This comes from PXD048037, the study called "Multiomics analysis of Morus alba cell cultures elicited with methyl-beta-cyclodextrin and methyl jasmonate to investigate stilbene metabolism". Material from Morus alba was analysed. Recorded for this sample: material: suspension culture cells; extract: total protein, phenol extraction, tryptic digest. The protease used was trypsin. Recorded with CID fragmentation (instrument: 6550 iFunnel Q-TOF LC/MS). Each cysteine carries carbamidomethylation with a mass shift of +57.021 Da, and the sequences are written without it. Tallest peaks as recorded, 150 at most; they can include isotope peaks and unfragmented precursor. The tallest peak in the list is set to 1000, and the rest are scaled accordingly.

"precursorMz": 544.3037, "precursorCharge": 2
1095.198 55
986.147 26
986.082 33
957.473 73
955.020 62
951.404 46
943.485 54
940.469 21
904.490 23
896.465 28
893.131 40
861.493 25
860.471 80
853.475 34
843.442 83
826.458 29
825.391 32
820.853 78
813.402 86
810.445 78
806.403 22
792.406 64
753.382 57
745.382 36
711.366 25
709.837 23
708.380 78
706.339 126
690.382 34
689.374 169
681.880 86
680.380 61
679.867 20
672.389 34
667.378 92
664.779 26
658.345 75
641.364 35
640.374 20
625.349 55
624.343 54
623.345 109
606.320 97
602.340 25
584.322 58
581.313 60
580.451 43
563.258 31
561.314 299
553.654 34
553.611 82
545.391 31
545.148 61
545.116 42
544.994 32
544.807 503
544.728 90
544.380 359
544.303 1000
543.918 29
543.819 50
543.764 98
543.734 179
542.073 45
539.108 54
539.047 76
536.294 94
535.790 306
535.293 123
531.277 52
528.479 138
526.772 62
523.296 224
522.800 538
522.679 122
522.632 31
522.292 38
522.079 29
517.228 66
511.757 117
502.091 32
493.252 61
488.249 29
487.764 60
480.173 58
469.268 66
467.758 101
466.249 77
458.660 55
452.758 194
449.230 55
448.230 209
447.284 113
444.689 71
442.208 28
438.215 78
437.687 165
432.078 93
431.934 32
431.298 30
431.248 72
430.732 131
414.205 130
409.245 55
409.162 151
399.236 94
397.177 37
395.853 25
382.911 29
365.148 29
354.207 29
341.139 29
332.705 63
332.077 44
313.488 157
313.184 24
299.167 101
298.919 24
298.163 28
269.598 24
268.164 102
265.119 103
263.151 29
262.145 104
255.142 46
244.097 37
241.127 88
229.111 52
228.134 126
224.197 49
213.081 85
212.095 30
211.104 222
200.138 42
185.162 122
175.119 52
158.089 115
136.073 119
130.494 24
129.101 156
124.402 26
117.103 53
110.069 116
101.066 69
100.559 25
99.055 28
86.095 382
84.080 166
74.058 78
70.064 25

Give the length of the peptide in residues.
Residues: 8.

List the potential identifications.
LNK[Carbamyl]QIWSR [probable]

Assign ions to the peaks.
175.119 → y1
448.230 → y3
561.314 → y4
689.374 → y5
860.471 → y6
487.764 → y7²⁺
228.134 → b2
399.236 → b3
640.374 → b5
826.458 → b6
843.442 → y6-NH3
211.104 → b2-NH3
255.142 → b4-H2O²⁺
623.345 → b5-NH3
896.465 → b7-NH3
200.138 → a2
535.293 → parent-H2O²⁺
535.790 → parent-NH3²⁺
544.303 → parent²⁺
86.095 → immonium L/I
449.230 → y3 isotope
536.294 → parent-NH3²⁺ isotope
544.807 → parent²⁺ isotope
624.343 → b5-NH3 isotope
690.382 → y5 isotope

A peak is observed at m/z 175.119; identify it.
mz=175.119; ion=y1; description=the last residue (R), charge 1+

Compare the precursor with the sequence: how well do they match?
The theoretical value, m/z 544.3040, yields a relative error of -0.5 ppm.